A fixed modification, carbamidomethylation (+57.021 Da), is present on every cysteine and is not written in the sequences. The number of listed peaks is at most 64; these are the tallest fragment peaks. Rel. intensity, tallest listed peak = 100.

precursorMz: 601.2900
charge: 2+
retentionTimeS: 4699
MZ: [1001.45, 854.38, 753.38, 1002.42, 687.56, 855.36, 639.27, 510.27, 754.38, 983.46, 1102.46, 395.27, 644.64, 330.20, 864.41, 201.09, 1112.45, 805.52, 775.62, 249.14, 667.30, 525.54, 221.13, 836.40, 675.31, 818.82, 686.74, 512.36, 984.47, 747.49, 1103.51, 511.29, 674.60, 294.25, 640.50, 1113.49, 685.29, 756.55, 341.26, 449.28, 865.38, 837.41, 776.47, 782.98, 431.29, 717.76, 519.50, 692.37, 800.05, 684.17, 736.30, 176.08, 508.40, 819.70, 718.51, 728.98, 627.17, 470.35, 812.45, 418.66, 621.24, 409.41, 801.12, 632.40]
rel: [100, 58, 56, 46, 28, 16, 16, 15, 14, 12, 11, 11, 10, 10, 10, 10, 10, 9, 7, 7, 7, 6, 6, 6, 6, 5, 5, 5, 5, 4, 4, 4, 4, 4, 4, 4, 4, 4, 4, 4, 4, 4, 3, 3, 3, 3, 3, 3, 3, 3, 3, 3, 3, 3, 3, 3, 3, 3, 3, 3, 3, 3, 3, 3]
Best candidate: VTFTNEDTFK (prob. 0.99)
PTMs: none
Precursor mass error: -0.7 ppm
Bond coverage: 8 of 9
Protein match: Prolyl oligopeptidase family protein (Bd3466, Q6MHS4)
Location: 369-378
Organism: Bdellovibrio bacteriovorus
Fragment matches:
ion	m/z
b2	201.09
y2	294.25
b3-H2O	330.20
y3	395.27
b4-H2O	431.29
b4	449.28
y4	510.27
y4 13C	511.29
y5-H2O	621.24
y5	639.27
b6-NH3	675.31
b6	692.37
y6-NH3	736.30
y6	753.38
y6 13C	754.38
y7-H2O	836.40
y7	854.38
y7 13C	855.36
y8-H2O	983.46
y8	1001.45
y8 13C	1002.42
y9	1102.46
y9 13C	1103.51

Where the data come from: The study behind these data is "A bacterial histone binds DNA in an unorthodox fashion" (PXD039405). Protein digestion was performed with trypsin. Note that fragmentation was by CID. Fragment masses are of low resolution, good to about 0.5 m/z.